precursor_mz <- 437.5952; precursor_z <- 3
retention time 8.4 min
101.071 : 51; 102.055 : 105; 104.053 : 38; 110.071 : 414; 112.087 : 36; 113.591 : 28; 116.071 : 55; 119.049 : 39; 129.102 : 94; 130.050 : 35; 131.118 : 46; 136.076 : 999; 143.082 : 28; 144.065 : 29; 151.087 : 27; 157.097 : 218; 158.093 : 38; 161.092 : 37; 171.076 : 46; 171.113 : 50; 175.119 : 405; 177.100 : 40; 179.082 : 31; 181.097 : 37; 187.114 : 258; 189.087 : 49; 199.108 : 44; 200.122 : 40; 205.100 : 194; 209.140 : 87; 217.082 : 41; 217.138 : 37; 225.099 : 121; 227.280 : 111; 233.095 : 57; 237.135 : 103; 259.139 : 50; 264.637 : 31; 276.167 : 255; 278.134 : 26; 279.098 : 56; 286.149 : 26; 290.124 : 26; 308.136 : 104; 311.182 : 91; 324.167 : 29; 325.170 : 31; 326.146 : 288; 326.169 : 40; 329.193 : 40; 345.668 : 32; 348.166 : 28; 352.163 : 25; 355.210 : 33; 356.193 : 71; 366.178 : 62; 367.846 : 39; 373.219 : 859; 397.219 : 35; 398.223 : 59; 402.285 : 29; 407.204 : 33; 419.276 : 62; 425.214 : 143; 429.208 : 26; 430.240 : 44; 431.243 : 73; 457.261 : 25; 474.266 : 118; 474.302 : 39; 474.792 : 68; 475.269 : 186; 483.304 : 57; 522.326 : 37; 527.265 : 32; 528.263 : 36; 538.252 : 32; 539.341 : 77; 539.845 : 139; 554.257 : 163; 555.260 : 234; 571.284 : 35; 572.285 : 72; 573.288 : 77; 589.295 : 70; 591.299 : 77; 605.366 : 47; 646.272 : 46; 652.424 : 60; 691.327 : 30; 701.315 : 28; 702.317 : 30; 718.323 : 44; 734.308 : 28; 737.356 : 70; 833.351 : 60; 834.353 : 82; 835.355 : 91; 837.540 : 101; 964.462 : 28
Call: TMLQGKLHRVK 0.90
Error: -1.1 ppm | Intensity explained: 17% | Residues whose order the peaks leave open: G5-K6, R9-K11
Annotated peaks:
- imm(Q), 101.071
- imm(M), 104.053
- imm(H), 110.071
- imm(R-NH3), 112.087
- y1-H2O, 129.102
- a2, 205.100
- b2, 233.095
- y3, 402.285
- y7^2+, 419.276
- y8-NH3^2+, 474.792
- y8^2+, 483.304
- y4, 539.341
- y9^2+, 539.845
- y10^2+, 605.366
- y5, 652.424
- y7, 837.540

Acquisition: Digestion was done with trypsin. Fragmentation used: HCD.